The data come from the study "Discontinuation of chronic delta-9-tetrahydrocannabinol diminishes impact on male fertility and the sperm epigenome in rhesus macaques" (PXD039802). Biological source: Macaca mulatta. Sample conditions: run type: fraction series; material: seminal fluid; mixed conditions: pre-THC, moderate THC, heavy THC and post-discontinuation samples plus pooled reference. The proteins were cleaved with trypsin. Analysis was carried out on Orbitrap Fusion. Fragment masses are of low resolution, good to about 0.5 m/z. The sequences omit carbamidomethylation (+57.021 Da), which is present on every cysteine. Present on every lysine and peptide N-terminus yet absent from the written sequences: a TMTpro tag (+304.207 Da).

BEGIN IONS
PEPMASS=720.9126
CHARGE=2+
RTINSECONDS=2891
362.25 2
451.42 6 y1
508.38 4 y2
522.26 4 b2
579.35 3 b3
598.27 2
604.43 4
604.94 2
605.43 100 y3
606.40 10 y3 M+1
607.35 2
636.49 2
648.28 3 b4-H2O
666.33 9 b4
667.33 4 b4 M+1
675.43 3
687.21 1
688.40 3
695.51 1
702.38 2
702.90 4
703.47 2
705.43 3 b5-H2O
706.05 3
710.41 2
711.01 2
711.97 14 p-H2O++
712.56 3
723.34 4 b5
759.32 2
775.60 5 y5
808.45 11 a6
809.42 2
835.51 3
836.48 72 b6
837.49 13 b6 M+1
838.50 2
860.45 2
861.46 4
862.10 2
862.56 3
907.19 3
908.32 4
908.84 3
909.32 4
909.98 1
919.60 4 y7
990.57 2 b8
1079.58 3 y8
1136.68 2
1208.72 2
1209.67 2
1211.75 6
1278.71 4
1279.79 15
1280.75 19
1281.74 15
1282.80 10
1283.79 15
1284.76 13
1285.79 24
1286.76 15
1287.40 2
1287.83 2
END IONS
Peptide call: GCGSGLPGK
Reliability: high, 99%
Molecular formula: C49[13C]14H107N13[15N]4O18S | Calculated monoisotopic mass: 1439.8052 Da | Backbone bonds with an ion: 8 of 8 | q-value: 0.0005 | Neutral mass: 1439.811 Da